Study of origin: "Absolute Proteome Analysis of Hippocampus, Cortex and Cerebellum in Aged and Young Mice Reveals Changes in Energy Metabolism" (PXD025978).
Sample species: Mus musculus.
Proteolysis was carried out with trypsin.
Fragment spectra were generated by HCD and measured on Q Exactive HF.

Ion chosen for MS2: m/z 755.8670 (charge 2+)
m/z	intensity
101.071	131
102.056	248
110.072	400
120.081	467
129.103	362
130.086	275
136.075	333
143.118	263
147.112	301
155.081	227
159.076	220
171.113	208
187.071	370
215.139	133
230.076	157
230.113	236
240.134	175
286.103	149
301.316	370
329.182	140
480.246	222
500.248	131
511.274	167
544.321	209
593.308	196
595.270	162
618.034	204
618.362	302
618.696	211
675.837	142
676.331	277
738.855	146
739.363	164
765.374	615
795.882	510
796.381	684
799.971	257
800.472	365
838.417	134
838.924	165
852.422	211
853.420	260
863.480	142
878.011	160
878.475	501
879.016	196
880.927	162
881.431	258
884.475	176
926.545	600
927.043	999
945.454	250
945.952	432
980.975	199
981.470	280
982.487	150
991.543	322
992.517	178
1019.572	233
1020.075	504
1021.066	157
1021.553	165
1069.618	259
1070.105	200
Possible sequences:
1) DSTSELLGLDFGEK (90%)
Modified residues: none
Monoisotopic mass: 1509.7199 Da
Precursor error: -0.3 ppm
Bonds covered: 5 of 13
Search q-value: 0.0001
Protein match: Ribosomal protein S6 kinase delta-1 (Rps6kc1, Q8BLK9)
Position in protein: 601-614
Organism: Mus musculus
Residues whose order the peaks leave open: D1-E5, G8-L9, F11-E13
Fragment assignments: 102.056 Imm-E, 120.081 Imm-F, 129.103 y1-18, 130.086 y1-17, 147.112 y1, 286.103 b3-18, 480.246 y4, 595.270 y5, 765.374 y7, 991.543 y9